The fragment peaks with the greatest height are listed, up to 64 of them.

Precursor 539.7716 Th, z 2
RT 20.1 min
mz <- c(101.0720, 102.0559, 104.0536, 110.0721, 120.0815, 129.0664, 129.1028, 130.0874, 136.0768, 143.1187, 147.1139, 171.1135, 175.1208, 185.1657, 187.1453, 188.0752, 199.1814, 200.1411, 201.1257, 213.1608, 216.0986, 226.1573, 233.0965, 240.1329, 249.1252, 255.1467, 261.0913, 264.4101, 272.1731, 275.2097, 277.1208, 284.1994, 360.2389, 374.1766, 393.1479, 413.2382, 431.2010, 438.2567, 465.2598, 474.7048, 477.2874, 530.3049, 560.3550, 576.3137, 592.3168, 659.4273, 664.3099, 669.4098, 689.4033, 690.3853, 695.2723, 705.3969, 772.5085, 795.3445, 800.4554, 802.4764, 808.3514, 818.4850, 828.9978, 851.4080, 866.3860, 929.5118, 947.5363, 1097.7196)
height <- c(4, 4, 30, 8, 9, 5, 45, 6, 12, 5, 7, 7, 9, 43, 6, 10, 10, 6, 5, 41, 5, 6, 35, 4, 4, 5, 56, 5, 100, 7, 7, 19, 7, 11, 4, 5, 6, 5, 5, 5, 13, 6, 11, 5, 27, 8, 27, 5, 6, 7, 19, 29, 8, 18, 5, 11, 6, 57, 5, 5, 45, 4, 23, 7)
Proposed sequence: VLAMGGYDPR
P(correct): 0.99
Formula: C47H75N13O14S | Precursor error: +0.9 ppm | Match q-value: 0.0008 | Protein match: Phenylalanine--tRNA ligase alpha subunit (pheS, A0A8S0WVZ3) | Protein positions: 296-305 | Taxon: Acididesulfobacillus acetoxydans | Residues the ladder does not order: V1-L2, G5-D8
Matched peaks:
| m/z | ion |
|---|---|
| 272.1731 | y2 |
| 866.3860 | y8 |
| 185.1657 | a2 |
| 213.1608 | b2 |
| 104.0536 | Imm-M |
| 664.3099 | y6 |
| 284.1994 | b3 |
| 795.3445 | y7 |
| 136.0768 | Imm-Y |
| 175.1208 | y1 |
| 255.1467 | y2-NH3 |
Further peaks fit a co-eluting peptide: MELIDAMKK, 2+, precursor 539.79. Ions: y1 147.1139, b2 261.0913, y2 275.2097, b3 374.1766, y4 477.2874, y5 592.3168, y6 705.3969, y7 818.4850

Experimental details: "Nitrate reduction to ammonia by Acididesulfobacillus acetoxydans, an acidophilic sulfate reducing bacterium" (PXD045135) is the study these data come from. The biological source of the sample is Acididesulfobacillus acetoxydans. The sample: strain: DSM 29876; material: cells; medium: anoxic basal medium with glycerol and yeast extract; time: mid-exponential phase; treatment: sulfate as electron acceptor (20 mM sulfate). The peptides result from digestion with trypsin. Setup: Orbitrap Exploris 480, HCD.